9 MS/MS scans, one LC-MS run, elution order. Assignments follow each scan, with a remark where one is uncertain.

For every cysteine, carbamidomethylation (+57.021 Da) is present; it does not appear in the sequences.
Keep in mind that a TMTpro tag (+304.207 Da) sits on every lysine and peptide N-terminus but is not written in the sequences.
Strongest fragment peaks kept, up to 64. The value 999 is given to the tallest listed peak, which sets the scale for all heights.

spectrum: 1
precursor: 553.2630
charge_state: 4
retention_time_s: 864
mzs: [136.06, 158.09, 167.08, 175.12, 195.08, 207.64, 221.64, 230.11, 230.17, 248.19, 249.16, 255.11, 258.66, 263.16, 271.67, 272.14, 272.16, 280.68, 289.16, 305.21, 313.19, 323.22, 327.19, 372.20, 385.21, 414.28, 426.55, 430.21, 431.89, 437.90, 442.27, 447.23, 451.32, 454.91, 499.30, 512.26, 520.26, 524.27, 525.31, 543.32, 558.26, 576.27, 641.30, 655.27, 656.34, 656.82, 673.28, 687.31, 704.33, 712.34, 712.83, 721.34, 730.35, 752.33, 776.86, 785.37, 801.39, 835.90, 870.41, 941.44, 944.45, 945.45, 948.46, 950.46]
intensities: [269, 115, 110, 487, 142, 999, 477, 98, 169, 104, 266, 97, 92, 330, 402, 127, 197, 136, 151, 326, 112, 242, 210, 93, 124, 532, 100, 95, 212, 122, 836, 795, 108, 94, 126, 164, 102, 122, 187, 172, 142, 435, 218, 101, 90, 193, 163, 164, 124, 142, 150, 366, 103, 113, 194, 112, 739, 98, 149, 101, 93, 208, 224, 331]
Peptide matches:
1) HTQENTRAS(+79.97)PQEGTNR: probable, 95%
Precursor mass error: +1.4 ppm; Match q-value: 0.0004; Protein match: Histone-lysine N-methyltransferase EHMT1 (Ehmt1, Q5DW34); Location: 73-88; Organism: Mus musculus
Fragment matches:
- 158.09: y1-17
- 175.12: y1
- 221.64: b1(2+)
- 230.11: internal-TQ
- 263.16: b2-18(2+)
- 272.14: y2-17
- 272.16: b2(2+)
- 289.16: y2
- 305.21: cleaved tag
- 327.19: b3-18(2+)
- 372.20: y3-18
- 414.28: a1
- 430.21: y4-17
- 442.27: b1
- 447.23: y4
- 525.31: b2-18
- 543.32: b2
- 558.26: y5-18
- 576.27: y5
- 641.30: b14(3+)
- 656.34: b9-98(2+)
- 656.82: y12-98(2+)
- 687.31: y6-17
- 704.33: y6
- 721.34: y13-98(2+)
- 785.37: y14-98(2+)
- 801.39: y7
- 835.90: y15-98(2+)
- 870.41: y8-98
- 941.44: y9-98

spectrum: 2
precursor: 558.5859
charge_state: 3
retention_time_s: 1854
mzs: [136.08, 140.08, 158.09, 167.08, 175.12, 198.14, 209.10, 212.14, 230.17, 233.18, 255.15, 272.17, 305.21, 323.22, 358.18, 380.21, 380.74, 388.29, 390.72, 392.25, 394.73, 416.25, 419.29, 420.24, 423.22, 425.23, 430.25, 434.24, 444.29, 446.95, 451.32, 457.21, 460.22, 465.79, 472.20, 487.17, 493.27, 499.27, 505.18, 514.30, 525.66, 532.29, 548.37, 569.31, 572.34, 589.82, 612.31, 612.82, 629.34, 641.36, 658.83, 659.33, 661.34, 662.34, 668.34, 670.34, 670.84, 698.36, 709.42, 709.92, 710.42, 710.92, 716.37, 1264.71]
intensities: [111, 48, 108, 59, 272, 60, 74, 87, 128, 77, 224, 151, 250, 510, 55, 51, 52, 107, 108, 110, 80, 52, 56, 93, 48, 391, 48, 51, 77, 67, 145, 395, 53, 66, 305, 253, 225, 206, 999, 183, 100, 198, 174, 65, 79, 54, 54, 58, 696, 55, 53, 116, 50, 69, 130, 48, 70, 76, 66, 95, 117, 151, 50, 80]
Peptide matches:
1) SYS(+79.97)RS(+79.97)PPYPR: favoured, 65%
2) SY(+79.97)S(+79.97)RSPPYPR: outside chance, 15%
3) S(+79.97)YSRS(+79.97)PPYPR: outside chance, 5%
4) SY(+79.97)SRS(+79.97)PPYPR: outside chance, 5%
Protein match: E3 ubiquitin-protein ligase RBBP6 (Rbbp6, P97868); Location: 727-736; Organism: Mus musculus
Fragment matches under the best match:
- 136.08: imm. Y
- 158.09: y1-17
- 175.12: y1
- 255.15: y2-17
- 272.17: y2
- 305.21: cleaved tag
- 358.18: internal-PPY
- 390.72: b4-98(2+)
- 392.25: b1
- 487.17: internal-YS(+79.97)R
- 532.29: y4
- 612.31: y5-17
- 629.34: y5
- 698.36: y6-98

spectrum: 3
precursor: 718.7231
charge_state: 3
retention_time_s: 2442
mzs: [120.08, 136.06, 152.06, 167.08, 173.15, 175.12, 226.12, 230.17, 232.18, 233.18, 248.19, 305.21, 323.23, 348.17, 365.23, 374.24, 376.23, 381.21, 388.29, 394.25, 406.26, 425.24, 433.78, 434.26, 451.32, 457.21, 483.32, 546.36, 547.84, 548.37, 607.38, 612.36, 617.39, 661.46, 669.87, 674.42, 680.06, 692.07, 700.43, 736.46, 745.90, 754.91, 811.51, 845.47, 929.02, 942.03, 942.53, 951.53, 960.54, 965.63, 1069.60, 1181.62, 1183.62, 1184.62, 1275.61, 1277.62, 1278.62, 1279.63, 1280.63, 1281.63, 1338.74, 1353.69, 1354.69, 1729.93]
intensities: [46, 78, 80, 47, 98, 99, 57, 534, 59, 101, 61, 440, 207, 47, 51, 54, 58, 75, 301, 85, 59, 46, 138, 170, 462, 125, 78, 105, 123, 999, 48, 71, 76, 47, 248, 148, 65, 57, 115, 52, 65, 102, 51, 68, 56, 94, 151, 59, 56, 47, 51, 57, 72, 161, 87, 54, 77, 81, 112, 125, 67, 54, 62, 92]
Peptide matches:
1) EKVEEDTS(+79.97)PK: probable, 95%
Precursor mass error: +1.7 ppm; Protein match: Chromatin assembly factor 1 subunit A (Chaf1a, Q9QWF0); Location: 44-53; Organism: Mus musculus
Fragment matches:
- 305.21: cleaved tag
- 406.26: a1
- 433.78: b2(2+)
- 434.26: b1
- 451.32: y1
- 483.32: b3(2+)
- 547.84: b4(2+)
- 548.37: y2
- 612.36: b5(2+)
- 617.39: y3-98
- 669.87: b6(2+)
- 754.91: b8-98(2+)
- 965.63: b3
- 1338.74: b6

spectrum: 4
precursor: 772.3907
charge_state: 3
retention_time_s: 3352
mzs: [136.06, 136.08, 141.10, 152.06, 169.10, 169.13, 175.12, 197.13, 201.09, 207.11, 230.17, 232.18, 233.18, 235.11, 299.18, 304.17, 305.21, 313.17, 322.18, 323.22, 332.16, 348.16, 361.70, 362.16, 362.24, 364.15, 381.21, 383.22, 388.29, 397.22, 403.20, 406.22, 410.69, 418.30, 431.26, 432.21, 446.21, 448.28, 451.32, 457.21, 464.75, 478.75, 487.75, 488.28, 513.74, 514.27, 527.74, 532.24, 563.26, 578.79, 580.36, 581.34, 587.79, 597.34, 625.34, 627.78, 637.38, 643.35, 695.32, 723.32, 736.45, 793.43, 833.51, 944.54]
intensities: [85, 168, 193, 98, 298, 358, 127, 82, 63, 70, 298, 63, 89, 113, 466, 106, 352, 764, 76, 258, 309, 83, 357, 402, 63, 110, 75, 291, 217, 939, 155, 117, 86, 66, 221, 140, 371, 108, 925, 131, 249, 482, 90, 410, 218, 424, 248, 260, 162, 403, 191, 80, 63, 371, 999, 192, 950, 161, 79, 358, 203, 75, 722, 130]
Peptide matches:
1) GS(+79.97)GHPAYAEVEPVGEK: secure, 99%
Precursor mass error: +0.5 ppm; Protein match: Plexin domain-containing protein 2 (Plxdc2, Q9DC11); Location: 506-521; Organism: Mus musculus
Fragment matches:
- 136.08: imm. Y
- 141.10: internal-PA-28
- 169.10: internal-PA
- 169.13: internal-PV-28
- 197.13: internal-PV
- 201.09: internal-AE
- 207.11: internal-AY-28
- 235.11: internal-AY
- 305.21: cleaved tag
- 313.17: b4-98(2+)
- 332.16: internal-PAY
- 361.70: b5-98(2+)
- 362.16: b4(2+)
- 362.24: b1
- 364.15: internal-YAE
- 397.22: b6-98(2+)
- 403.20: internal-PAYA
- 410.69: b5(2+)
- 431.26: b2-98
- 446.21: b6(2+)
- 451.32: y1
- 478.75: b7-98(2+)
- 488.28: b3-98
- 514.27: b8-98(2+)
- 527.74: b7(2+)
- 532.24: internal-PAYAE
- 563.26: b8(2+)
- 578.79: b9-98(2+)
- 580.36: y2
- 625.34: b4-98
- 627.78: b9(2+)
- 637.38: y3
- 695.32: a4
- 723.32: b4
- 736.45: y4
- 793.43: b6-98
- 833.51: y5
- 944.54: y6-18

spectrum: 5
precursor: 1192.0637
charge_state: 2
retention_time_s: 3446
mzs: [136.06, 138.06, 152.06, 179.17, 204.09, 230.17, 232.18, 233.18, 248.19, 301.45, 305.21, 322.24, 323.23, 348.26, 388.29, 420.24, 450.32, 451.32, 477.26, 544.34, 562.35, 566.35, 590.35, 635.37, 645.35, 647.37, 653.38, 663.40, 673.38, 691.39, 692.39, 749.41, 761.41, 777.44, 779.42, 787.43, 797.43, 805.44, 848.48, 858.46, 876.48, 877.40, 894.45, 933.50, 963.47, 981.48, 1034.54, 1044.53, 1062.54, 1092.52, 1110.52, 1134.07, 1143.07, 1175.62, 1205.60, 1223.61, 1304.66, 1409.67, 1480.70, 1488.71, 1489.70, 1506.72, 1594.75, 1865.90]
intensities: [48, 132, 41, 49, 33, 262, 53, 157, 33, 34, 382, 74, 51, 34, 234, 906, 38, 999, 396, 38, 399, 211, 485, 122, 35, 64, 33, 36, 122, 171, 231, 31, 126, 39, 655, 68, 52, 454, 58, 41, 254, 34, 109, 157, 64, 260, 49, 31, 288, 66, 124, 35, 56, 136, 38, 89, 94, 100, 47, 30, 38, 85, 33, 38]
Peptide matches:
1) DGLTNAGELESDSGS(+79.97)DK: probable, 85%
2) DGLTNAGELESDS(+79.97)GSDK: outside chance, 10%
Precursor mass error: +1.8 ppm; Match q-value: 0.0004; Protein match: Polycomb complex protein BMI-1 (Bmi1, P25916); Location: 239-255; Organism: Mus musculus
Fragment matches under the best match:
- 305.21: cleaved tag
- 420.24: b1
- 451.32: y1
- 477.26: b2
- 562.35: a3
- 566.35: y2
- 590.35: b3
- 635.37: y3-98
- 663.40: a4
- 673.38: b4-18
- 691.39: b4
- 692.39: y4-98
- 777.44: a5
- 779.42: y5-98
- 787.43: b5-18
- 805.44: b5
- 848.48: a6
- 858.46: b6-18
- 876.48: b6
- 877.40: y5
- 894.45: y6-98
- 933.50: b7
- 981.48: y7-98
- 1034.54: a8
- 1044.53: b8-18
- 1062.54: b8
- 1110.52: y8-98
- 1143.07: precursor-98(2+)
- 1175.62: b9
- 1223.61: y9-98
- 1304.66: b10
- 1409.67: y11-98
- 1480.70: y12-98
- 1488.71: b12-18
- 1489.70: b12-17
- 1506.72: b12
- 1594.75: y13-98
- 1865.90: y16-98

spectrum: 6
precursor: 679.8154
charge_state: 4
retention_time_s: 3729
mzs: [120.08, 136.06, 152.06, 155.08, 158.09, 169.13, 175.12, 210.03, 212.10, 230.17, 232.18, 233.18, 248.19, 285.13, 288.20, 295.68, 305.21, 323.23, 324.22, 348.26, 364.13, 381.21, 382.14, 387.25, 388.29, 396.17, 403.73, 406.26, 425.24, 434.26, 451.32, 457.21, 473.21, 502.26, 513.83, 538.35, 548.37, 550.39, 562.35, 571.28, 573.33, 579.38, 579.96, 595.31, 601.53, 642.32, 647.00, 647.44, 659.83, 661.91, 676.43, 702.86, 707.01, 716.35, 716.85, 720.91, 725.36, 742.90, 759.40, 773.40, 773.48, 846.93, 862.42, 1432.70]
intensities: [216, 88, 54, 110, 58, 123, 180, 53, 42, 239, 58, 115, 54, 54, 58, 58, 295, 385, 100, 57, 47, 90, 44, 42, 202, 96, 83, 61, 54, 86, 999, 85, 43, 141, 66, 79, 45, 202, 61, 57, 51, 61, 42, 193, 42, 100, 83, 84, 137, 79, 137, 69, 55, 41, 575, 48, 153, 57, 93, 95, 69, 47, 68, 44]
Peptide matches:
1) ERLQNEDENIFHM(+15.99)AS(+79.97)PTER: secure, 99%
Precursor mass error: +1.5 ppm; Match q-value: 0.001; Protein match: BCLAF1 and THRAP3 family member 3 (Bclaf3, A2AG58); Location: 578-596; Organism: Mus musculus
Fragment matches:
- 120.08: imm. F
- 158.09: y1-17
- 175.12: y1
- 295.68: b2(2+)
- 305.21: cleaved tag
- 406.26: a1
- 434.26: b1
- 502.26: y4
- 571.28: y5-98
- 573.33: b2-17
- 595.31: b7(2+)
- 642.32: y6-98
- 659.83: b8(2+)
- 716.85: b9(2+)
- 773.40: b10(2+)
- 846.93: b11(2+)
- 1432.70: b9

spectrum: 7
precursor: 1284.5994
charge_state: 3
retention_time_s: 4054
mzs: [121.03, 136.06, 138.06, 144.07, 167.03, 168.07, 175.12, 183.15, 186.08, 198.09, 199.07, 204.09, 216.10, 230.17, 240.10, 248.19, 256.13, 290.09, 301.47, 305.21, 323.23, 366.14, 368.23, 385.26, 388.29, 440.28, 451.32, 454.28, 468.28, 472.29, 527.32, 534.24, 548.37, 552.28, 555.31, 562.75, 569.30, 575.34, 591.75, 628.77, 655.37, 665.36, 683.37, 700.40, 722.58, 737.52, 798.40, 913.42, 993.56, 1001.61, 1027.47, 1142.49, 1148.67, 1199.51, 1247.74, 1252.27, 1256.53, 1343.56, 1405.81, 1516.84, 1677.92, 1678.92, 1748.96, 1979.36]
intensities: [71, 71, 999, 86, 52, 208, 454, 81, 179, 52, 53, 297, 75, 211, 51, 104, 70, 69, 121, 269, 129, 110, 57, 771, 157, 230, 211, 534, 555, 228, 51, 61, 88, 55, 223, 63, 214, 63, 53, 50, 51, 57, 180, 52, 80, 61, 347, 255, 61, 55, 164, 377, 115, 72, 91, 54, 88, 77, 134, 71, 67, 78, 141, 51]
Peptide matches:
1) YSQDDNDGGSSSSGASSVAGSQGTVFKDS(+79.97)PLR: secure, 99%
Precursor mass error: -0.4 ppm
Fragment matches:
- 175.12: y1
- 198.09: internal-SQ-18
- 216.10: internal-SQ
- 305.21: cleaved tag
- 368.23: y3-17
- 385.26: y3
- 440.28: a1
- 454.28: y4-98
- 468.28: b1
- 527.32: a2
- 534.24: y4-18
- 555.31: b2
- 569.30: y5-98
- 655.37: a3
- 665.36: b3-18
- 683.37: b3
- 798.40: b4
- 913.42: b5
- 1001.61: y6-98
- 1027.47: b6
- 1142.49: b7
- 1148.67: y7-98
- 1199.51: b8
- 1247.74: y8-98
- 1256.53: b9
- 1343.56: b10
- 1405.81: y10-98
- 1677.92: y13-98
- 1678.92: y13-98 13C
- 1748.96: y14-98

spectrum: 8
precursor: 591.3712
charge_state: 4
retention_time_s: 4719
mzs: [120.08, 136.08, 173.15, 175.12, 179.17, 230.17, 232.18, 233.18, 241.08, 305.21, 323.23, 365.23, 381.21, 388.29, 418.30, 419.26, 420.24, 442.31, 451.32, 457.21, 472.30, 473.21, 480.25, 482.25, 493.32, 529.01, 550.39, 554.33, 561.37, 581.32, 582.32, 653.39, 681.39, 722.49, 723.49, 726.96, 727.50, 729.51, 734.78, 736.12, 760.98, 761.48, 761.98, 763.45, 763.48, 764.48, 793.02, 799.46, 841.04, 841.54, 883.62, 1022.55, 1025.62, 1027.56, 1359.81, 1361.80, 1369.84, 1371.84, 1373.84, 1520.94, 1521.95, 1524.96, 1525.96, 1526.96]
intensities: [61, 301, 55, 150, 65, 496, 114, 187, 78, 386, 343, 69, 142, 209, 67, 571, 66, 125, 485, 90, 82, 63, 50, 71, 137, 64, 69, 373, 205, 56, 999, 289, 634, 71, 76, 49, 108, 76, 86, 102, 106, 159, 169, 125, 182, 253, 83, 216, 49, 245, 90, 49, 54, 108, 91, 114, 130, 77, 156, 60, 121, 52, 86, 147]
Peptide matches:
1) NYVPPKGDKK: secure, 99%
Precursor mass error: +1.3 ppm; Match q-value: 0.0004; Protein match: High mobility group protein B2 (Hmgb2, P30681); Location: 77-86; Organism: Mus musculus
Fragment matches:
- 136.08: imm. Y
- 305.21: cleaved tag
- 419.26: b1
- 442.31: y2(2+)
- 451.32: y1
- 529.01: y6(3+)
- 554.33: a2
- 561.37: y7(3+)
- 582.32: b2
- 653.39: a3
- 681.39: b3
- 793.02: y6(2+)
- 799.46: internal-PPKGD
- 841.54: y7(2+)
- 883.62: y2

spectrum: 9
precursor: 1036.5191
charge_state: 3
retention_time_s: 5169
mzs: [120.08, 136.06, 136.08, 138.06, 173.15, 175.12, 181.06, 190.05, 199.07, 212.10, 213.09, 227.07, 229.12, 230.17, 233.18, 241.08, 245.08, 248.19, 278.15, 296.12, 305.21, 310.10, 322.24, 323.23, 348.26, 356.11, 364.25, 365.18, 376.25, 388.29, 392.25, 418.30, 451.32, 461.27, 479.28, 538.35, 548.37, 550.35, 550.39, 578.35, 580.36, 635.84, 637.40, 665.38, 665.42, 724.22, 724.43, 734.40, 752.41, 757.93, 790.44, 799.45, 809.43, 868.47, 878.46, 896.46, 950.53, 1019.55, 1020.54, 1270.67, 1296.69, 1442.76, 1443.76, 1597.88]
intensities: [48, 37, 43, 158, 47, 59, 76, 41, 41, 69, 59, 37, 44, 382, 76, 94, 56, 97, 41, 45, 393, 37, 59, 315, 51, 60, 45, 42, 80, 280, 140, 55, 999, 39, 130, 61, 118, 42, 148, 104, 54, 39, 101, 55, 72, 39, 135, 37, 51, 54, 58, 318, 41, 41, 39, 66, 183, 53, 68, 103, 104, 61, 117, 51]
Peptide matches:
1) SSVSSGSWKT(+79.97)PPTS(+79.97)PESWK: probable, 95%
Precursor mass error: +3.8 ppm; Protein match: Chromosome alignment-maintaining phosphoprotein 1 (Champ1, Q8K327); Location: 362-380; Organism: Mus musculus
Fragment matches:
- 305.21: cleaved tag
- 364.25: a1
- 392.25: b1
- 451.32: y1
- 461.27: b2-18
- 479.28: b2
- 550.35: a3
- 578.35: b3
- 637.40: y2
- 665.38: b4
- 724.43: y3
- 734.40: b5-18
- 752.41: b5
- 757.93: b9(2+)
- 799.45: b10-98(2+)
- 809.43: b6
- 868.47: a7
- 878.46: b7-18
- 896.46: b7
- 950.53: y5
- 1019.55: y6-98
- 1597.88: b10-98

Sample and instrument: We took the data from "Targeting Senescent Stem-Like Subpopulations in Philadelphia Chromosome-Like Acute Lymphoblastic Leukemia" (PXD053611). Source species: Mus musculus. The study looks for mechanisms of therapeutic escape in CRLF2-rearranged Ph-like acute lymphoblastic leukemia patient-derived xenografts treated in vivo with the JAK inhibitor ruxolitinib. Leukemia cells harvested at five treatment timepoints from two xenograft models were combined in one TMT16 phosphoproteomics pool. The pool was fractionated, and each run is one fraction. The sample: run type: fraction series; material: leukemia cells from xenograft; health: CRLF2-rearranged Ph-like B-cell acute lymphoblastic leukemia; treatment: ruxolitinib in vivo; extract: TiO2 phosphopeptide enrichment; mixed channels: ruxolitinib 0, 3, 7, 28, 56 days in two xenograft models; fraction: 17. Peptides were produced with trypsin as the protease. These are HCD spectra acquired on Q Exactive HF.